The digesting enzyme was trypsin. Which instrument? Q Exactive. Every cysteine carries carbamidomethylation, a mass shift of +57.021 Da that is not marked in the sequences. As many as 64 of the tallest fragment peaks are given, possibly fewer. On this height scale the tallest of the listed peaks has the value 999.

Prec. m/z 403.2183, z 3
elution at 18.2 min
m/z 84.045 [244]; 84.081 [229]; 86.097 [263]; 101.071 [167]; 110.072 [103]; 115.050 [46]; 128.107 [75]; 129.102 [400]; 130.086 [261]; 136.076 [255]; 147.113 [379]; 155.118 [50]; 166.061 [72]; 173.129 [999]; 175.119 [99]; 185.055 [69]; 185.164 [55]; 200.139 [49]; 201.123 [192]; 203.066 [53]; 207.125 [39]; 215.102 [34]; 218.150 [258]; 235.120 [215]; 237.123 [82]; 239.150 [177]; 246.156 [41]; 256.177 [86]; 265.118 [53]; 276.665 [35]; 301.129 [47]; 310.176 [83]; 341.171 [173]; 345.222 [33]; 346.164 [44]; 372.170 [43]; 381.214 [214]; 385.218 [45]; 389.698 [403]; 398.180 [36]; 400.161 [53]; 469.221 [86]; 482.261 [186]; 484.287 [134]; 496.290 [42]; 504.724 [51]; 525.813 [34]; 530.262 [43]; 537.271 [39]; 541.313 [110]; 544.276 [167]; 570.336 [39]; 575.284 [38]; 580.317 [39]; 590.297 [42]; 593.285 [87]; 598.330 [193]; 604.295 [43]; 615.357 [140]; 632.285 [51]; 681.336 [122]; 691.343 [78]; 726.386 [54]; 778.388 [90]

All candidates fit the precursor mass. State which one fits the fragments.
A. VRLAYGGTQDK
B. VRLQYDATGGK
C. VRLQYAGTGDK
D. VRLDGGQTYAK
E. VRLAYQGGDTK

VRLDGGQTYAK (D).

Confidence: 0.99
Annotation: 84.045: imm(Q-17); 84.081: imm(K-17); 86.097: imm(L/I); 101.071: imm(Q); 129.102: y1-18; 130.086: y1-17; 136.076: imm(Y); 147.113: y1; 200.139: y2-18; 201.123: y2-17; 218.150: y2; 239.150: b2-17; 256.177: b2; 381.214: y3; 385.218: int. RLD; 482.261: y4; 484.287: b4; 541.313: b5; 570.336: a6; 580.317: b6-18; 598.330: b6; 726.386: b7